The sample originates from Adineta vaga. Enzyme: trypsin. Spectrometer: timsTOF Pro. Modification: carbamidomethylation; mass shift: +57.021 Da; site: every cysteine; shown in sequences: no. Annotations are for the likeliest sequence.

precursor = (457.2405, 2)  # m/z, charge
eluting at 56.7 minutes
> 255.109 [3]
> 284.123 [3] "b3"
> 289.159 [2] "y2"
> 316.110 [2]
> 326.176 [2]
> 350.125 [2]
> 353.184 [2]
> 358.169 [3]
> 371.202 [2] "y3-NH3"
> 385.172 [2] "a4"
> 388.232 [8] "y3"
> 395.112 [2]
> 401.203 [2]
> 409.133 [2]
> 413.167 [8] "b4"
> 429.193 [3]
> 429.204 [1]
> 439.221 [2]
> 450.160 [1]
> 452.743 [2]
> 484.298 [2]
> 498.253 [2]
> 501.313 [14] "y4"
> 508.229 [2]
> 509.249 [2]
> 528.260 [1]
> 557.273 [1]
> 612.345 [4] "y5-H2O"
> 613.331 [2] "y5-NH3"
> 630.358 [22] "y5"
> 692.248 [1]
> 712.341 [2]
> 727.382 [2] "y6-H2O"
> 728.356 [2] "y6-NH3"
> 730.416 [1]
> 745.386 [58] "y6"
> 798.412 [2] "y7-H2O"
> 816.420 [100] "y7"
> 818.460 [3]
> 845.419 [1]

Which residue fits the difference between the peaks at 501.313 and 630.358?
Gap: 129.045 | Match: glutamate (E) | Residue mass: 129.043

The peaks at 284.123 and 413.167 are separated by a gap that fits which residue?
The separation is 129.044, consistent with glutamate (E) at residue mass 129.043.

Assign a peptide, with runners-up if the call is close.
PADEIVNR (very strong, 99%)